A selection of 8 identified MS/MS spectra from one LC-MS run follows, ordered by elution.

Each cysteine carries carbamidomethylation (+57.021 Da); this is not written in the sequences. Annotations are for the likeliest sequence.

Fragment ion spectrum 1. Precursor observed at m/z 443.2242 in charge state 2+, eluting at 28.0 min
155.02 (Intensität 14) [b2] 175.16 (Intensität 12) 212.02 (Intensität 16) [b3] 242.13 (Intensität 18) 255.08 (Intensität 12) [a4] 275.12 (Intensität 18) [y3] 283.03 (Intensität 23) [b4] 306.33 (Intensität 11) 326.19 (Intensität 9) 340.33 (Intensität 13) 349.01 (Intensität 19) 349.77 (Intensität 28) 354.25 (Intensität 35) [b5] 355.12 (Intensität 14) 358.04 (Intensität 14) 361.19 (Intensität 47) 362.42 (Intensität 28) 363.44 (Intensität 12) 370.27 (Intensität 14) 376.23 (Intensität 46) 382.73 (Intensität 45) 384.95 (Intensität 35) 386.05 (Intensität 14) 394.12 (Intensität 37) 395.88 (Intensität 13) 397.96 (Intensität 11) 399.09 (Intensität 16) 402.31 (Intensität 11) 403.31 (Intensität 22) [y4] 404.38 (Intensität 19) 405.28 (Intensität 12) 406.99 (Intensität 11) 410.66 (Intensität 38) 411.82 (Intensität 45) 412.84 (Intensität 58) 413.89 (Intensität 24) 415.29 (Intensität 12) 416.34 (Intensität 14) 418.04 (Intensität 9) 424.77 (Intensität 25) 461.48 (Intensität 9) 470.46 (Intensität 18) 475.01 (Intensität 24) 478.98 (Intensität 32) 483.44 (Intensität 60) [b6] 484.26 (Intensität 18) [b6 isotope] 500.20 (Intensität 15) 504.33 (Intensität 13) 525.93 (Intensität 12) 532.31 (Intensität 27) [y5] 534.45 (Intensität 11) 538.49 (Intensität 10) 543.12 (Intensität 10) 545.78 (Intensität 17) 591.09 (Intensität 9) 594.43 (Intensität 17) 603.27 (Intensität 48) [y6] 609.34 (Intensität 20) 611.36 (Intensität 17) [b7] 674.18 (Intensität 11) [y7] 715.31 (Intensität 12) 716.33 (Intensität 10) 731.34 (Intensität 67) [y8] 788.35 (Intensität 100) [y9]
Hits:
  PGGAAEQAGK [99%]
Mods: none; Chemical formula: C36H60N12O14; Share of listed intensity explained: 33%

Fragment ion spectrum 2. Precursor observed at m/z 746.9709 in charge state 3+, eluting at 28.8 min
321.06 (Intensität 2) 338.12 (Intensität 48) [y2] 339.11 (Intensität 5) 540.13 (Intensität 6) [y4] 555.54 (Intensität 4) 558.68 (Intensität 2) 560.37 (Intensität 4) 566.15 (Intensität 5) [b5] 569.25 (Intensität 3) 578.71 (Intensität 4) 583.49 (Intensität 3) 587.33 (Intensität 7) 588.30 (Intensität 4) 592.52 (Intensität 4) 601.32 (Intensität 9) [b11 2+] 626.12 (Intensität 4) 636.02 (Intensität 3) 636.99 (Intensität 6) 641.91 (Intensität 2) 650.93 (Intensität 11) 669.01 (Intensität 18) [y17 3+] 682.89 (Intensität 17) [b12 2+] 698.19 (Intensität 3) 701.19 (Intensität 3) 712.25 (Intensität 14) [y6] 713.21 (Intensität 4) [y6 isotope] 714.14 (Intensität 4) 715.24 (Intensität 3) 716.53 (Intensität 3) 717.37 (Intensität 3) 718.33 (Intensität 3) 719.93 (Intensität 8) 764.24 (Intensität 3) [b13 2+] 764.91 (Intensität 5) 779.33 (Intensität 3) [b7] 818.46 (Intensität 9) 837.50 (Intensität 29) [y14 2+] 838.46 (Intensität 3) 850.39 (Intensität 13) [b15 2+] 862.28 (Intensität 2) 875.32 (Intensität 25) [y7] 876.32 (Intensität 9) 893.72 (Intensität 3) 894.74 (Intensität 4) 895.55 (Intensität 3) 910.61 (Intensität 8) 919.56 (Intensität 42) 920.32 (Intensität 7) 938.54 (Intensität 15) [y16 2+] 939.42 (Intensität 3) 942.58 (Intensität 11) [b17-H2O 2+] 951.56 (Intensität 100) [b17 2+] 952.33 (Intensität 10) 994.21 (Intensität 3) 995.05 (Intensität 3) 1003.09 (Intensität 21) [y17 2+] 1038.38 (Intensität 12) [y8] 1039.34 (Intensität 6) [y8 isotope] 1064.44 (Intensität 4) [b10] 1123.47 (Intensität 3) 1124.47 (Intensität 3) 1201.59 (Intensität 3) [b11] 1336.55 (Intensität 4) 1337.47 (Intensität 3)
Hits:
  SM(ox)ESN(deam)GRPSTHYYGDSDYR [98%]
Mods: oxidation on M2 and deamidation on N5; Chemical formula: C92H131N27O37S; Share of listed intensity explained: 62%; Source protein: Protein bassoon (Bsn, O88737)

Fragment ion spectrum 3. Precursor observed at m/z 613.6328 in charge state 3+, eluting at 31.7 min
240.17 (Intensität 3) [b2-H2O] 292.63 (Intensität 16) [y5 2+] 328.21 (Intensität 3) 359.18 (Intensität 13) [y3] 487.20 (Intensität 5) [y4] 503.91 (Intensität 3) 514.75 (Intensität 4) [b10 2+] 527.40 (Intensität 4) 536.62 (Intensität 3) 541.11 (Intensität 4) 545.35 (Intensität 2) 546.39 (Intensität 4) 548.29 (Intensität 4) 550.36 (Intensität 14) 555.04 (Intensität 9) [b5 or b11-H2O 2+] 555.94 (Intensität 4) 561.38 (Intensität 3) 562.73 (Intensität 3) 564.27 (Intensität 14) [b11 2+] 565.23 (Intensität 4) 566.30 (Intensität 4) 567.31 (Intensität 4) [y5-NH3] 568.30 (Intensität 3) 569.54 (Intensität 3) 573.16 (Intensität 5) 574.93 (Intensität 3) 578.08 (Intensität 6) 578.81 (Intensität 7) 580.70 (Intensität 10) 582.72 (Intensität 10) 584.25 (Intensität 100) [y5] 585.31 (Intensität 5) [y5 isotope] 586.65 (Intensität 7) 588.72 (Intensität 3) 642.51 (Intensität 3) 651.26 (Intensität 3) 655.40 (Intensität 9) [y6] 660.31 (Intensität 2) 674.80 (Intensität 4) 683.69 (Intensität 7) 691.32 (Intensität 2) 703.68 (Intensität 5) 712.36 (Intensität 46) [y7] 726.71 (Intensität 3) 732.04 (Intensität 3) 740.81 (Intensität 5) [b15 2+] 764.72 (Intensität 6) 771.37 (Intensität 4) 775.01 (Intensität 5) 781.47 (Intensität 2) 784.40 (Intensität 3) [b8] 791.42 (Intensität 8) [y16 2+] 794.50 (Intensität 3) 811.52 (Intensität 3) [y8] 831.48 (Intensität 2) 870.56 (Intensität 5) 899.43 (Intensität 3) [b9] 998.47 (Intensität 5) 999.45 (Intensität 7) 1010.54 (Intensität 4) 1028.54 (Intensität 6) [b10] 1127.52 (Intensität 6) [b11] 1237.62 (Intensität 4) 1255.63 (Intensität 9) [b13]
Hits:
  EKPLSGGDS(fo)EVGAPQPSR [85%]
Mods: formylation on S9; Chemical formula: C76H123N23O30; Share of listed intensity explained: 58%; Source protein: Protein bassoon (Bsn, O88737)

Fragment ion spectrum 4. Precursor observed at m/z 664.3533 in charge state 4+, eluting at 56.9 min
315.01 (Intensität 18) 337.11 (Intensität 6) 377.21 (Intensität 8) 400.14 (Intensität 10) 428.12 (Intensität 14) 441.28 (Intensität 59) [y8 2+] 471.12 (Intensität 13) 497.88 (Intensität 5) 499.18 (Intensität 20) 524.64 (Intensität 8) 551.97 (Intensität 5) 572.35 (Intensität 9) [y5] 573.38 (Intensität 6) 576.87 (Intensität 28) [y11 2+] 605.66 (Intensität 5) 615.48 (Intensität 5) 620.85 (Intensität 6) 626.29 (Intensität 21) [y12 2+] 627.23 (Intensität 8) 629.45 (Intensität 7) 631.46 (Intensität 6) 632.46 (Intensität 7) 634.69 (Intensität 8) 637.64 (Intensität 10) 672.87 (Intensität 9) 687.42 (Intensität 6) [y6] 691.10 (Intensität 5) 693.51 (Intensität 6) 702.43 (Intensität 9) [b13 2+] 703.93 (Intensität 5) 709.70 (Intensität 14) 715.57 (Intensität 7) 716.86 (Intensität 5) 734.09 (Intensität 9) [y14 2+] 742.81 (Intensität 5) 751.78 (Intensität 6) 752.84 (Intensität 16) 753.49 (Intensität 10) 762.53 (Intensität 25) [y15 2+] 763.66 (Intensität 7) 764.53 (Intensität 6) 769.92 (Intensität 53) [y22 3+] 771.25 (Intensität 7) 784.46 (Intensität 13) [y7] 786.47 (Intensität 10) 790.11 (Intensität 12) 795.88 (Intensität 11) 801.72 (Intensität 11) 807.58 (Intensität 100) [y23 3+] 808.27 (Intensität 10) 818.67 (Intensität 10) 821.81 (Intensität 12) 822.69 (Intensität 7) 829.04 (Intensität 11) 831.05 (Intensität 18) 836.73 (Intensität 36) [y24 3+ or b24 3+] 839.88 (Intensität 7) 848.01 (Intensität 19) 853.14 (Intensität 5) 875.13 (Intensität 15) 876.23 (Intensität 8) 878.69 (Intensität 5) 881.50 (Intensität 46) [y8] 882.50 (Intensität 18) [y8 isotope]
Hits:
  FSLYQHQGGLGSQVSALPPN(deam)GLVRK [85%]
Mods: deamidation on N20; Chemical formula: C119H188N34O35; Share of listed intensity explained: 49%

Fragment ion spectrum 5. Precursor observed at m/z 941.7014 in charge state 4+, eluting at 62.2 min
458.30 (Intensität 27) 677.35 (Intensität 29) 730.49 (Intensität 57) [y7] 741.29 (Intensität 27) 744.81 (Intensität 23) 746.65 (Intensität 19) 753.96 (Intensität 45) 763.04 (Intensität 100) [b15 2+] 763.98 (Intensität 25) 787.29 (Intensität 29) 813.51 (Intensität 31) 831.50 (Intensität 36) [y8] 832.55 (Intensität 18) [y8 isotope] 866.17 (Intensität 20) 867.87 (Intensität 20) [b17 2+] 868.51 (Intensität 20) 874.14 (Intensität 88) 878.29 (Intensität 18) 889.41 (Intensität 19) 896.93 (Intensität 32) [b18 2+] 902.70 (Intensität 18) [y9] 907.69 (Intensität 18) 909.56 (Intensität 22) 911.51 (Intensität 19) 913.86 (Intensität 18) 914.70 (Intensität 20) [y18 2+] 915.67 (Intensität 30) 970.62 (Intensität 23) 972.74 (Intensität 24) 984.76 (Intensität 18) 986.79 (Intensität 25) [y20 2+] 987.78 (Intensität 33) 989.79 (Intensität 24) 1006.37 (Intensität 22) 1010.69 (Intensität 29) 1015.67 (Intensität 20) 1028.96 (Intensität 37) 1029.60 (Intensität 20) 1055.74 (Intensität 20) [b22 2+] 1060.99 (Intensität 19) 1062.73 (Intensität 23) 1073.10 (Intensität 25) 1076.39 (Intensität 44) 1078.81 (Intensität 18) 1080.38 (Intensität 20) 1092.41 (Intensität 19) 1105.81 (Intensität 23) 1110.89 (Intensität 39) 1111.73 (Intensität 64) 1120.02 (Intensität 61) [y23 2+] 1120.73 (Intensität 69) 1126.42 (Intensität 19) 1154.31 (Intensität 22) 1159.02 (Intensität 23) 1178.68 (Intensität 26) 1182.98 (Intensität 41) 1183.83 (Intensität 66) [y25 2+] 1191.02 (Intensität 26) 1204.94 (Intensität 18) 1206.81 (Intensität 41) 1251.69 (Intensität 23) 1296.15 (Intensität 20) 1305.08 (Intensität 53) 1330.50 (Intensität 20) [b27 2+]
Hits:
  ASQLSTHLPTCAEGAPIGSGSSDSSM(ox)LDSATSLIQAAK via the M+1 peak [90%]
Mods: oxidation on M26; Chemical formula: C154H256N44O61S2; Share of listed intensity explained: 25%

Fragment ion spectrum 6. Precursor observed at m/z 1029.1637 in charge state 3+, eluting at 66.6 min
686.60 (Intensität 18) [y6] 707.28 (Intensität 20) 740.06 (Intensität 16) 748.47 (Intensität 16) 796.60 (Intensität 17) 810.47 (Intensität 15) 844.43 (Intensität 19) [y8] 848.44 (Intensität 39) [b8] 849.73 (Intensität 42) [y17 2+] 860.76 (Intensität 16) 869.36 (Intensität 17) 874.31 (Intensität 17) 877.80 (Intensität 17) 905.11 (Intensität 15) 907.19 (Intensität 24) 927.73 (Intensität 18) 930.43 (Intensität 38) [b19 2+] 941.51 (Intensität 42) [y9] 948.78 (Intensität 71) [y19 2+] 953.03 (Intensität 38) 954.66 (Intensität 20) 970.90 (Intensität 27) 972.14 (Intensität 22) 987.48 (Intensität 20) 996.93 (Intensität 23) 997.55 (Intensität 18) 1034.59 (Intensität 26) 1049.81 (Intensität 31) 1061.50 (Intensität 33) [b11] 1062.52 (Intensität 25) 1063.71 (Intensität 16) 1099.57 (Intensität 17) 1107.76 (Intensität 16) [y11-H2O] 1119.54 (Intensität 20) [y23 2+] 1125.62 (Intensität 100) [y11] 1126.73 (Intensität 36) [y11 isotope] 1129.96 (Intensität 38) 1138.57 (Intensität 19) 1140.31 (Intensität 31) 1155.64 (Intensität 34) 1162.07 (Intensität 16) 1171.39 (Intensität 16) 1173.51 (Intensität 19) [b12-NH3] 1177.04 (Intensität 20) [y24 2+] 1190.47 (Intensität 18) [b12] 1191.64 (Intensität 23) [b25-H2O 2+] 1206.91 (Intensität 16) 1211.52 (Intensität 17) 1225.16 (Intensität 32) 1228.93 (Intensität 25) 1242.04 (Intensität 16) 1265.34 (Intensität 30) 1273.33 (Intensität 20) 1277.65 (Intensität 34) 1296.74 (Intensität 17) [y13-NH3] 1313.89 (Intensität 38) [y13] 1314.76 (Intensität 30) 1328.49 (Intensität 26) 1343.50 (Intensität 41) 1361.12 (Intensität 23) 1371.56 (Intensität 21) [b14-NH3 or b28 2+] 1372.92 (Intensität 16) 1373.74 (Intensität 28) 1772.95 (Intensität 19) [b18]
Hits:
  DTSSNDIN(deam)GGVEPTPSTVSTPSPSADLLGLR [85%]
  DTSSN(deam)DINGGVEPTPSTVSTPSPSADLLGLR [5%]
Positional isomers that this scan does not fully resolve.
Mods: deamidation on N8; Chemical formula: C128H209N35O53; Share of listed intensity explained: 39%; Source protein: AP-2 complex subunit alpha-1 (Ap2a1, P17426)

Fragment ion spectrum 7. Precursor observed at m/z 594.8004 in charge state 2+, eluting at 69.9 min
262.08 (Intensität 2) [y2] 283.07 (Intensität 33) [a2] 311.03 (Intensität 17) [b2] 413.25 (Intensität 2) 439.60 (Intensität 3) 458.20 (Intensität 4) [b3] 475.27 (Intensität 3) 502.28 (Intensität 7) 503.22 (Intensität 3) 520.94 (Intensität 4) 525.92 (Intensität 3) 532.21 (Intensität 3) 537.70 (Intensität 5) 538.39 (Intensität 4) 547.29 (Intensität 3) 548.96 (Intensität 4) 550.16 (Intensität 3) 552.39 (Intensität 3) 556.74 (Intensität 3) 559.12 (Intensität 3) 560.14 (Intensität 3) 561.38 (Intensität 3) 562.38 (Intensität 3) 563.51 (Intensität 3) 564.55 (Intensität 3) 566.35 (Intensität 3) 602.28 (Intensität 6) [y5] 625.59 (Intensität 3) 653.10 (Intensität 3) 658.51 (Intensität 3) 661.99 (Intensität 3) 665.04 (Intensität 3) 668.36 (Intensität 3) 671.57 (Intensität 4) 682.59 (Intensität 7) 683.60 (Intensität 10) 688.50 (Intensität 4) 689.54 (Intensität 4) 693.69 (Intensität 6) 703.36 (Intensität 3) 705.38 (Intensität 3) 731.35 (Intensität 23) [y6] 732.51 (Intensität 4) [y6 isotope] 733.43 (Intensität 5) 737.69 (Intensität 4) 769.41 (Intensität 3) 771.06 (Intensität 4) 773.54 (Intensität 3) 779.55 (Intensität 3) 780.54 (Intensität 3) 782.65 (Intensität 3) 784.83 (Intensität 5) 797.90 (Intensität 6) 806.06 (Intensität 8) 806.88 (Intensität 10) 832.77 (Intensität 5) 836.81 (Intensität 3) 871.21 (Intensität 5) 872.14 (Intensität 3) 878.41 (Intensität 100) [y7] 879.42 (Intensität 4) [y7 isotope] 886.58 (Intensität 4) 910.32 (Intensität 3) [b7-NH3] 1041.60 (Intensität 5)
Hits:
  FYFENLLS(fo)K [90%]
Mods: formylation on S8; Chemical formula: C58H81N11O16; Share of listed intensity explained: 48%

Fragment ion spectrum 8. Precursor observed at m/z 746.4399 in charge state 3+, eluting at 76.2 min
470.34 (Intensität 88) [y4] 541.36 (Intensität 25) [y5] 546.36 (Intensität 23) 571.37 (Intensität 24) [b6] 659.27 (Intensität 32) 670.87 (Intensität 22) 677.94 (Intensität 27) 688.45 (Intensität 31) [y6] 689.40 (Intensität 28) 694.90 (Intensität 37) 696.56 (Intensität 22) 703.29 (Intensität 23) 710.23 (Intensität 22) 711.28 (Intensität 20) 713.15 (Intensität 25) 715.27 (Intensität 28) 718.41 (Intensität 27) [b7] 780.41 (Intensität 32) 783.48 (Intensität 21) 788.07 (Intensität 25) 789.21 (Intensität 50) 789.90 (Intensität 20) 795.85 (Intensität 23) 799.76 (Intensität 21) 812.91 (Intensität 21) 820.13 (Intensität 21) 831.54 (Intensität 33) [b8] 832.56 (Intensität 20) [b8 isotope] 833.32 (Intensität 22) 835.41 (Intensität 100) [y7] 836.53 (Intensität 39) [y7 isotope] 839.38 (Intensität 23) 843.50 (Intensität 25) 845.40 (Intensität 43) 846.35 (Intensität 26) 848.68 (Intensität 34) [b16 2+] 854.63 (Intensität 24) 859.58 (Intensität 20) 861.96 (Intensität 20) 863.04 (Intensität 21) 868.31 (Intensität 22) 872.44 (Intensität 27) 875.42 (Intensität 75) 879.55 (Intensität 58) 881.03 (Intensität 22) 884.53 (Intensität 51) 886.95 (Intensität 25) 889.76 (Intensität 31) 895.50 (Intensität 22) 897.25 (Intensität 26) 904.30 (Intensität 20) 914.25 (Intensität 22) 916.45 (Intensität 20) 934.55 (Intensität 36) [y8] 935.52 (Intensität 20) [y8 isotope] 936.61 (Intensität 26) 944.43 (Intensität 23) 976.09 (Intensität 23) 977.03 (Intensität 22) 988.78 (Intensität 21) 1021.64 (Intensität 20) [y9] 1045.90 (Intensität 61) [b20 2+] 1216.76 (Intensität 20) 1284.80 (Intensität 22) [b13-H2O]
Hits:
  VTGTLVFILTGLSVFM(ox)APILK via the M+1 peak [99%]
Mods: oxidation on M16; Chemical formula: C107H178N22O27S; Share of listed intensity explained: 30%

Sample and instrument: Organisms in this study: Mus musculus and Rattus norvegicus. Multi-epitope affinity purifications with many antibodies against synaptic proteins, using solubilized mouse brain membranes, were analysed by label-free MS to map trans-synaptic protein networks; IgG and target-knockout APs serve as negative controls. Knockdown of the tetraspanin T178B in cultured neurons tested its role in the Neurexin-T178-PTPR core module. Experimental condition: material: brain membrane fraction; treatment: affinity purification with anti-NRX1A; method: Orbitrap Elite, CID top10. The digestion used trypsin. The data were collected using CID fragmentation. The fragment scans are low resolution (about ±0.5 m/z).